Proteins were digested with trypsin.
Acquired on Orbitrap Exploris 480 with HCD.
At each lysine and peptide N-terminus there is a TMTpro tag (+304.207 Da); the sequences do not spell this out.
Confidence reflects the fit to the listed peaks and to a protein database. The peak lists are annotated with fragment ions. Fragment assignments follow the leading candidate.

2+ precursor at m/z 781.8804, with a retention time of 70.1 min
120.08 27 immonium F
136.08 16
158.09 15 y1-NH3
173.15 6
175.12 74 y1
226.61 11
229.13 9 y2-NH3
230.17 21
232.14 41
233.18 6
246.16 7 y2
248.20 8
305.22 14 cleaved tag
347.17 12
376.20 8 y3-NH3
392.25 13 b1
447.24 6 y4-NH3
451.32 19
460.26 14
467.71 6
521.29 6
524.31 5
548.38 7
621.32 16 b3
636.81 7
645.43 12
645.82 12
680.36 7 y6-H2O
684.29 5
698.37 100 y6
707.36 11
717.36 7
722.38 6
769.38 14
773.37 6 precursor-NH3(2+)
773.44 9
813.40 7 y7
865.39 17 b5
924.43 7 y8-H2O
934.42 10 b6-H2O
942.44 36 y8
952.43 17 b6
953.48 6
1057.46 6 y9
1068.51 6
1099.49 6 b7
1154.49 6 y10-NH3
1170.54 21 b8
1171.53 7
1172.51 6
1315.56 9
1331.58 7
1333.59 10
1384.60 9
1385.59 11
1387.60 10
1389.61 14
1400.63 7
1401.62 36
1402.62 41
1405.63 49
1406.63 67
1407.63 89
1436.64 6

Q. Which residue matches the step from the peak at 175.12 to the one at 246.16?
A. A gap of 71.04 fits alanine (A), residue mass 71.04.

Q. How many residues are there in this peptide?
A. Number of residues: 11.

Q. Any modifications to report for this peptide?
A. No reportable modification.

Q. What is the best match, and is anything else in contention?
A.
* SNDEDSFAFAR [very high, 99%]

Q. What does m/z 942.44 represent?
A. What appears at m/z 942.44 is y8, namely the last 8 residues (EDSFAFAR), charge 1+.